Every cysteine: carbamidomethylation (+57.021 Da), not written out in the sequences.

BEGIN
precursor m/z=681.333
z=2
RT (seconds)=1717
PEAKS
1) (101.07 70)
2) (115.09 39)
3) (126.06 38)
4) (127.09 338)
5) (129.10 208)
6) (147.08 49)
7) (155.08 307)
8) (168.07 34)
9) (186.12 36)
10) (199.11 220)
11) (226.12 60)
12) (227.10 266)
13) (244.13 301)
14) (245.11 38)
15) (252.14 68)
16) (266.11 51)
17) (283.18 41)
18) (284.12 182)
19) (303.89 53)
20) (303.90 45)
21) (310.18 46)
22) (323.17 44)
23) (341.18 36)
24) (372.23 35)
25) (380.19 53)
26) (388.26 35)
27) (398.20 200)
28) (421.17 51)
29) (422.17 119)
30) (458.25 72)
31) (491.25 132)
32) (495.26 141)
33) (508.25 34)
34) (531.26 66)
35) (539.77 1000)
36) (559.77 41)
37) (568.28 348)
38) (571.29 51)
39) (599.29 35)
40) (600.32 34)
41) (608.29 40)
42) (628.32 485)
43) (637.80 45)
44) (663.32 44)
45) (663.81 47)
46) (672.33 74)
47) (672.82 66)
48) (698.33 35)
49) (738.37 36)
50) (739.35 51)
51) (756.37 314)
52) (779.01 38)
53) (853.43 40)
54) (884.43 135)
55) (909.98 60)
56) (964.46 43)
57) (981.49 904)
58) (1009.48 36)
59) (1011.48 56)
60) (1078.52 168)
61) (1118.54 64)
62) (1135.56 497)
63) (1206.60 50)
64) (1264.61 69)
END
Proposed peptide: PQ[Deamidated]GPPQQGGNRPQ
Certainty: confident, 99%
Runners-up: n/a
Calculated monoisotopic mass: 1360.6484 Da; Matched intensity: 77%; Bonds covered: 10 of 12; Protein's organism: Homo sapiens
Peak assignments: y1 +Q 147.08 | y2 +P 244.13 | y5 +GNR 571.29 | y6 +G 628.32 | y7 +Q 756.37 | y8 +Q 884.43 | y9 +P 981.49 | y9++ 491.25 | y10++ +P 539.77 | y11 +G 1135.56 | y11++ 568.28 | y12 +Q[Deamidated] 1264.61 | b2 +PQ[Deamidated] 227.10 | b3 +G 284.12 | b11 1118.54 | b11++ 559.77 | b12++ +P 608.29 | y2-H2O 226.12 | y7-NH3 739.35 | y9-NH3 964.46 | y10-NH3++ 531.26 | b3-H2O 266.11 | b12-H2O++ 599.29 | a2 199.11 | parent-H2O++ 672.33 | parent-NH3++ 672.82 | internal-GP-CO 127.09 | internal-GP 155.08 | internal-GPP 252.14 | internal-PPQ 323.17 | internal-GPPQ 380.19 | internal-PPQQG 508.25 | imm. Q 101.07

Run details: Organism: Homo sapiens. Fragmentation was done with HCD.